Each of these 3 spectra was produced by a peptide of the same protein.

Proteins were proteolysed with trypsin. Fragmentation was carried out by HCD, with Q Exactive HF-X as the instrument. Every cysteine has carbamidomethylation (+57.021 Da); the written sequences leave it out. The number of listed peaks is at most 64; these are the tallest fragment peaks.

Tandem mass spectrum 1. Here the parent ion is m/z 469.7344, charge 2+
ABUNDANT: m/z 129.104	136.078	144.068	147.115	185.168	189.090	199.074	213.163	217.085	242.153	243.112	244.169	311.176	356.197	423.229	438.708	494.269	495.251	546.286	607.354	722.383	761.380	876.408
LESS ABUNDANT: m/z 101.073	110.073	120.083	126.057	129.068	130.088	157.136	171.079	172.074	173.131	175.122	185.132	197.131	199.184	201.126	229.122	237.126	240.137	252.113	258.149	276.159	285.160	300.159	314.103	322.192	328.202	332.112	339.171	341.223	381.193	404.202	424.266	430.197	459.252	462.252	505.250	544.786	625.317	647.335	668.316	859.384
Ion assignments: 120.083: Imm-F, 129.104: y1-H2O+, 130.088: y1-NH3+, 147.115: y1+, 189.090: a2+, 199.074: b2-H2O+, 217.085: b2+, 258.149: y2-H2O+, 276.159: y2+, 300.159: int(DLA), 314.103: b3-H2O+, 332.112: b3+, 423.229: y3+, 494.269: y4+, 607.354: y5+, 722.383: y6+
Best candidate: DTDLAFEK
Confidence: 99%
Likely also present: NHPLYLYTCPK, 3+, precursor 469.24. Ions: 244.169: y2+, 252.113: b2+, 404.202: y3+, 462.252: b4+, 505.250: y4+, 625.317: b5+, 668.316: y5+

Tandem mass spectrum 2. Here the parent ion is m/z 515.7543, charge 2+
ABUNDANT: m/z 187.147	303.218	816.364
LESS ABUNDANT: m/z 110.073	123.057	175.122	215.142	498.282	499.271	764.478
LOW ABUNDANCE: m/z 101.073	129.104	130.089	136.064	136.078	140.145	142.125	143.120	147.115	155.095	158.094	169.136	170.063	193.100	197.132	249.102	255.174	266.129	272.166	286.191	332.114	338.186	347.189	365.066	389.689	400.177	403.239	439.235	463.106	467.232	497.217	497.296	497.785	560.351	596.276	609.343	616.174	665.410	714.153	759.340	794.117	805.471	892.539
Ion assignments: 136.078: Imm-Y, 158.094: y1-NH3+, 175.122: y1+, 187.147: a2+, 197.132: b2-H2O+, 215.142: b2+, 272.166: b3+, 338.186: y2+, 467.232: y3+, 596.276: y4+, 759.340: y5+, 816.364: y6+
Best candidate: TIGYEEYR
Confidence: 99%

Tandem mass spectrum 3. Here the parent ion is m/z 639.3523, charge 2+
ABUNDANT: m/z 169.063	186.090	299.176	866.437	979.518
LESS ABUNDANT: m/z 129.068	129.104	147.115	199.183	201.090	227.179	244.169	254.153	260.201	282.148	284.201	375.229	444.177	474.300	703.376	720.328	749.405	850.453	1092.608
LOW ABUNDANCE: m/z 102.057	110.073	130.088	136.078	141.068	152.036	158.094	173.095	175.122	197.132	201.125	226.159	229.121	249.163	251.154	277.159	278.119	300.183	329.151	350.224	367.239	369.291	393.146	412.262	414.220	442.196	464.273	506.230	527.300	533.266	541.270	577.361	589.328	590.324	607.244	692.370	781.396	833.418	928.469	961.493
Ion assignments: 129.104: y1-H2O+, 130.088: y1-NH3+, 136.078: Imm-Y, 147.115: y1+, 158.094: a2+, 169.063: b2-NH3+, 186.090: b2+, 199.183: int(IL-CO), 201.125: int(DI-CO), 227.179: int(IL), 229.121: int(DI), 249.163: int(LY-CO), 260.201: y2+, 277.159: int(LY), 278.119: int(YN), 282.148: b3-NH3+, 299.176: b3+, 329.151: int(NDV), 375.229: y3+, 393.146: int(YND), 412.262: b4+, 444.177: int(NDVD), 474.300: y4+, 506.230: int(LYND), 589.328: y5+, 703.376: y6+, 866.437: y7+, 979.518: y8+, 1092.608: y9+
Best candidate: GQILYNDVDIK
Confidence: 99%

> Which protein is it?
ABC transporter ATP-binding protein (yclH, A0A1D2LP82, Brochothrix thermosphacta).

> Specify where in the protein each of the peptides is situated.
DTDLAFEK (25-32), GQILYNDVDIK (62-72), TIGYEEYR (73-80).

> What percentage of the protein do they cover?
covered=27; length=224 residues; coverage=12%